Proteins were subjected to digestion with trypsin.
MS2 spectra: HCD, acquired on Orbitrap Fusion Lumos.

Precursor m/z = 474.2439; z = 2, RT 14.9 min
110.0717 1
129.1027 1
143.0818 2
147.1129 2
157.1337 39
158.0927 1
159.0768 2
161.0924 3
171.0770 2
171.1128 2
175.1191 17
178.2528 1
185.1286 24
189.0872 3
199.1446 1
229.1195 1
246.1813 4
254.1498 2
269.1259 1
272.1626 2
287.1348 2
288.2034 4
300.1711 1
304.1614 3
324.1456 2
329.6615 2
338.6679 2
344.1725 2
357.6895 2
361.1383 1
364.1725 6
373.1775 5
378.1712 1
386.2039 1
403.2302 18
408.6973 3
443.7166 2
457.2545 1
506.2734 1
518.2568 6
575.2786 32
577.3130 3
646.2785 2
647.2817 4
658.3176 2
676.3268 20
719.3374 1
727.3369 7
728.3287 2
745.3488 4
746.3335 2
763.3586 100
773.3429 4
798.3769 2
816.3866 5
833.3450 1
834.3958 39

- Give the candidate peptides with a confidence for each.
  LASTGDVER
Confidence: confident

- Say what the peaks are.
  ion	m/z
a2	157.1337
y1-NH3	158.0927
internal-AS	159.0768
internal-ST-CO	161.0924
internal-ST-H2O	171.0770
y1	175.1191
b2	185.1286
internal-ST	189.0872
internal-VE	229.1195
b3-H2O	254.1498
b3	272.1626
y2-NH3	287.1348
y2	304.1614
y6-H2O²⁺	329.6615
y6²⁺	338.6679
internal-STGD	361.1383
y7-H2O²⁺	373.1775
y3-NH3	386.2039
y3	403.2302
y8-H2O²⁺	408.6973
y4	518.2568
y5	575.2786
y6-H2O	658.3176
y6	676.3268
y7-H2O	745.3488
y7-NH3	746.3335
y7	763.3586
y8-H2O	816.3866
y8	834.3958

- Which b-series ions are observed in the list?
  b2 and b3.